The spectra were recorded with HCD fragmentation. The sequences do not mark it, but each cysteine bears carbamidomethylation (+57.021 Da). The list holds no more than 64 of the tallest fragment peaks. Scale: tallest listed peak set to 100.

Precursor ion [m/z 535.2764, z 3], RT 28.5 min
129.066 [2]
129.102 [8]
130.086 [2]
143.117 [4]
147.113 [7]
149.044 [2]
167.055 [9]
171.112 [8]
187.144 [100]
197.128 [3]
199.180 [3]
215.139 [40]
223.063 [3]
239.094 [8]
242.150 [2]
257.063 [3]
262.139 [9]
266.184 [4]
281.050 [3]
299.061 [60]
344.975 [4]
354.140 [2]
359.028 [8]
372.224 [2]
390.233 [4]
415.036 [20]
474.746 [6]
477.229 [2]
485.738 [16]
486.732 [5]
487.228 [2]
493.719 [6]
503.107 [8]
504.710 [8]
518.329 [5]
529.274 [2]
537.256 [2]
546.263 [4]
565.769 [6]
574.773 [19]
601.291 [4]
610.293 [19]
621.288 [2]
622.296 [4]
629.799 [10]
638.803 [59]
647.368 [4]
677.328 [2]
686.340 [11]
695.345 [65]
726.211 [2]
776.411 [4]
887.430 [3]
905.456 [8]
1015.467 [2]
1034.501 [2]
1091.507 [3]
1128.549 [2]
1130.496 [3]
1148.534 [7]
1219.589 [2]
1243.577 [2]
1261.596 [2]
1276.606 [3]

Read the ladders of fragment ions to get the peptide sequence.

The 3+ precursor at m/z 535.2764 corresponds to a neutral mass of 1602.807 Da.

y ions in order from the C-terminus, measured from water plus a proton (19.018):
y1 147.113: +128.095 = K
y2 262.139: +115.026 = D
y3 390.233: +128.094 = K
y4 518.329: +128.096 = K
y5 647.368: +129.039 = E
y6 776.411: +129.043 = E
y7 905.456: +129.045 = E
y8 1034.501: +129.045 = E
y? 1148.534: +114.033 = tentatively N, or G + G
y? 1219.589: +71.055 = A
y? 1276.606: +57.017 = G
Step from the last y ion to MH+: 327.21 = a gap, left open

So far the sequence reads {327.21}GA{114.033}EEEEKKDK, with masses in place of the unread parts.

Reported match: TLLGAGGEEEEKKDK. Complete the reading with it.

327.21: TLL, 327.216 by calculation
114.033: GG, 114.043 by calculation
Total: 1602.810 Da calculated, 1602.807 Da from the precursor.

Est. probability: 0.99
What each peak is:
- 187.144: a2
- 695.345: y13^2
- 638.803: y12^2
- 215.139: b2
- 610.293: y11^2
- 574.773: y10^2
- 686.340: y13-H2O^2
- 629.799: y12-H2O^2
- 262.139: y2
- 171.112: int LG
- 129.102: y1-H2O
- 905.456: y7
- 1148.534: y10
- 147.113: y1
- 565.769: y10-H2O^2
- 518.329: y4
- 390.233: y3
- 143.117: int LG-CO
- 776.411: y6
- 601.291: y11-H2O^2
- 546.263: y9^2
- 647.368: y5
- 197.128: b2-H2O
- 1276.606: y12
- 1034.501: y8
- 537.256: y9-H2O^2
- 130.086: y1-NH3
- 242.150: int LGA
- 129.066: int GA
- 372.224: y3-H2O
- 1219.589: y11
- 529.274: parent-H2O^3